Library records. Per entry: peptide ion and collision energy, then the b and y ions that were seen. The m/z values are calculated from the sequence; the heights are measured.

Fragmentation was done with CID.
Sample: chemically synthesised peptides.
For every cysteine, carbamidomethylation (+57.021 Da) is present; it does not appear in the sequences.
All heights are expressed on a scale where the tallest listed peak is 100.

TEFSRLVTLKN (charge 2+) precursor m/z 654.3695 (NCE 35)
• 231.098 — 4 "b2"
• 261.156 — 11 "y2"
• 374.240 — 4 "y3"
• 378.166 — 3 "b3"
• 465.198 — 1 "b4"
• 465.790 — 3 "y8^2"
• 467.753 — 3 "b8^2"
• 475.287 — 16 "y4"
• 524.295 — 4 "b9^2"
• 539.324 — 24 "y9^2"
• 574.356 — 17 "y5"
• 588.343 — 7 "b10^2"
• 603.846 — 9 "y10^2"
• 621.299 — 11 "b5"
• 687.440 — 3 "y6"
• 734.383 — 8 "b6"
• 833.452 — 63 "b7"
• 843.541 — 3 "y7"
• 930.573 — 5 "y8"
• 934.499 — 27 "b8"
• 1047.583 — 100 "b9"
• 1077.641 — 5 "y9"
• 1175.678 — 8 "b10"

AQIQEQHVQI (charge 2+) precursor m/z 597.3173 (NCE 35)
• 200.103 — 20 "b2"
• 260.160 — 6 "y2"
• 313.187 — 11 "b3"
• 359.229 — 2 "y3"
• 441.246 — 6 "b4"
• 467.741 — 6 "b8^2"
• 496.288 — 13 "y4"
• 497.769 — 18 "y8^2"
• 531.770 — 100 "b9^2"
• 561.799 — 3 "y9^2"
• 570.288 — 8 "b5"
• 624.346 — 8 "y5"
• 698.347 — 6 "b6"
• 753.389 — 18 "y6"
• 835.406 — 6 "b7"
• 881.448 — 27 "y7"
• 934.474 — 22 "b8"
• 994.532 — 34 "y8"
• 1062.533 — 1 "b9"

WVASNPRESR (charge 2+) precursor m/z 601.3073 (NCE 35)
• 175.119 — 3 "y1"
• 262.151 — 66 "y2"
• 286.155 — 11 "b2"
• 322.677 — 2 "y5^2"
• 357.192 — 4 "b3"
• 379.699 — 2 "y6^2"
• 391.194 — 4 "y3"
• 423.215 — 3 "y7^2"
• 444.224 — 2 "b4"
• 458.733 — 14 "y8^2"
• 508.268 — 8 "y9^2"
• 514.251 — 2 "b9^2"
• 547.295 — 15 "y4"
• 558.267 — 5 "b5"
• 644.347 — 10 "y5"
• 655.320 — 2 "b6"
• 758.390 — 2 "y6"
• 811.421 — 7 "b7"
• 845.422 — 4 "y7"
• 916.460 — 12 "y8"
• 940.464 — 100 "b8"
• 1027.496 — 9 "b9"

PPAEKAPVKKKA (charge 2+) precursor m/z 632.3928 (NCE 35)
• 195.113 — 2 "b2"
• 218.150 — 4 "y2"
• 346.245 — 12 "y3"
• 395.193 — 3 "b4"
• 395.727 — 1 "b8^2"
• 459.774 — 22 "b9^2"
• 474.340 — 3 "y4"
• 499.821 — 1 "y9^2"
• 523.287 — 31 "b5"
• 535.340 — 7 "y10^2"
• 573.408 — 1 "y5"
• 583.866 — 35 "y11^2"
• 587.869 — 100 "b11^2"
• 594.325 — 10 "b6"
• 670.461 — 7 "y6"
• 741.498 — 14 "y7"
• 790.446 — 10 "b8"
• 869.593 — 6 "y8"
• 918.541 — 20 "b9"
• 998.636 — 2 "y9"
• 1046.636 — 19 "b10"
• 1069.673 — 4 "y10"

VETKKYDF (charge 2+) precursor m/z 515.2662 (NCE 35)
• 166.086 — 14 "y1"
• 229.118 — 37 "b2"
• 229.634 — 10 "b4^2"
• 281.113 — 7 "y2"
• 293.682 — 3 "b5^2"
• 330.166 — 6 "b3"
• 350.687 — 4 "y5^2"
• 375.213 — 4 "b6^2"
• 401.211 — 100 "y6^2"
• 432.727 — 86 "b7^2"
• 444.177 — 6 "y3"
• 458.261 — 7 "b4"
• 465.732 — 17 "y7^2"
• 572.271 — 16 "y4"
• 586.356 — 6 "b5"
• 700.366 — 14 "y5"
• 749.419 — 10 "b6"
• 801.414 — 99 "y6"
• 864.446 — 17 "b7"
• 930.457 — 6 "y7"

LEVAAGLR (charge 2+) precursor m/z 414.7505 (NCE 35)
• 175.119 — 2 "y1"
• 243.134 — 62 "b2"
• 244.153 — 4 "y5^2"
• 288.203 — 2 "y2"
• 293.687 — 2 "y6^2"
• 342.202 — 18 "b3"
• 345.224 — 15 "y3"
• 484.277 — 9 "b5"
• 487.299 — 33 "y5"
• 586.367 — 100 "y6"
• 654.382 — 1 "b7"
• 715.410 — 4 "y7"

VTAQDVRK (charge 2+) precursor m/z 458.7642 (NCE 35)
• 147.113 — 7 "y1"
• 201.123 — 20 "b2"
• 272.160 — 4 "b3"
• 303.214 — 8 "y2"
• 323.188 — 5 "y5^2"
• 358.706 — 89 "y6^2"
• 385.711 — 8 "b7^2"
• 400.219 — 17 "b4"
• 402.282 — 44 "y3"
• 409.230 — 100 "y7^2"
• 515.246 — 10 "b5"
• 517.309 — 29 "y4"
• 614.314 — 7 "b6"
• 645.368 — 32 "y5"
• 716.405 — 64 "y6"
• 770.416 — 19 "b7"
• 817.453 — 6 "y7"

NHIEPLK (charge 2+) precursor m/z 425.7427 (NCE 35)
• 147.113 — 10 "y1"
• 252.109 — 69 "b2"
• 357.250 — 41 "y3"
• 365.193 — 21 "b3"
• 368.721 — 48 "y6^2"
• 486.292 — 21 "y4"
• 494.236 — 31 "b4"
• 591.289 — 3 "b5"
• 599.376 — 100 "y5"
• 704.373 — 28 "b6"

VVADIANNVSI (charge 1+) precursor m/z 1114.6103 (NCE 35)
• 546.288 — 1 "y5"
• 569.329 — 2 "b6"
• 617.325 — 4 "y6"
• 683.372 — 4 "b7"
• 730.409 — 2 "y7"
• 797.415 — 12 "b8"
• 845.436 — 2 "y8"
• 896.484 — 100 "b9"
• 916.473 — 3 "y9"
• 983.516 — 21 "b10"

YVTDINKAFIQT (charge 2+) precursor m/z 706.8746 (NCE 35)
• 248.124 — 12 "y2"
• 263.139 — 6 "b2"
• 361.208 — 9 "y3"
• 364.187 — 3 "b3"
• 479.214 — 5 "b4"
• 508.277 — 7 "y4"
• 525.285 — 2 "y9^2"
• 526.774 — 5 "b9^2"
• 575.809 — 7 "y10^2"
• 579.314 — 4 "y5"
• 583.316 — 18 "b10^2"
• 592.298 — 19 "b5"
• 625.343 — 2 "y11^2"
• 647.346 — 100 "b11^2"
• 821.452 — 20 "y7"
• 834.436 — 13 "b7"
• 905.473 — 18 "b8"
• 934.536 — 6 "y8"
• 1049.563 — 4 "y9"
• 1052.541 — 60 "b9"
• 1150.610 — 16 "y10"
• 1165.625 — 73 "b10"